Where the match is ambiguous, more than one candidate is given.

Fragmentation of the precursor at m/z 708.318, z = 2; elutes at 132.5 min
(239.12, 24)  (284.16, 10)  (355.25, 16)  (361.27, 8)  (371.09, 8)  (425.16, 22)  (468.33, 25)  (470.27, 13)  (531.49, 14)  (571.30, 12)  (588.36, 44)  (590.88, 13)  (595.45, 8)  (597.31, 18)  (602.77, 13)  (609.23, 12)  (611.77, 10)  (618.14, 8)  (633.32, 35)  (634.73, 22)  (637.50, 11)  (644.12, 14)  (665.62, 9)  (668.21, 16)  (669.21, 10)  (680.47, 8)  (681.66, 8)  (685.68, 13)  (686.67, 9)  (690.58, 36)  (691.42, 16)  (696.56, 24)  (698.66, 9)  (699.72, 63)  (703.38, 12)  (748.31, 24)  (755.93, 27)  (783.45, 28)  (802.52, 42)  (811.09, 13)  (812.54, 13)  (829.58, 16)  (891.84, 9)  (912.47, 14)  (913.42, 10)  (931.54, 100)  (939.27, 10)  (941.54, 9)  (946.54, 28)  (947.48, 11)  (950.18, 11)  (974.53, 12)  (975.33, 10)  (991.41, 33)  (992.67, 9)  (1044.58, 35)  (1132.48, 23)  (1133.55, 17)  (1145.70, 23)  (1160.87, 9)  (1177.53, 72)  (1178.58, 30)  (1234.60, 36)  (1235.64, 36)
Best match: VLAWYDNEWGY
ID confidence: almost certain
Molecular formula: C69H86N14O19; Matched intensity: 35%; Cleavages seen: 7 of 10; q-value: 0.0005; From protein: Glyceraldehyde-3-phosphate dehydrogenase 2 (gapB, O34425); Position in protein: 309-319; Taxon: Bacillus subtilis; Precursor neutral mass: 1414.621 Da; Peptide ends: one end was not made by the enzyme
Fragment ions: y2 = 239.12; y3 = 425.16; y5 = 668.21; y8 = 1132.48; b3 = 284.16; b4 = 470.27; b5 = 633.32; b6 = 748.31; b8 = 991.41; b9 = 1177.53; b10 = 1234.60; parent-H2O 2+ = 699.72; y8 isotope = 1133.55; b9 isotope = 1178.58; b10 isotope = 1235.64

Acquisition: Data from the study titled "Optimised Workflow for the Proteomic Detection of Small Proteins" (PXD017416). Sampled organism(s): Bacillus subtilis subsp. subtilis str. 168. Recorded for this sample: strain: 168 trp+; material: cells; extract: trypsin digest; method: LTQ Orbitrap Elite, CID. Digestion protease: trypsin. Fragmentation | CID. Fragments were measured at unit resolution, so match them within 0.5 m/z.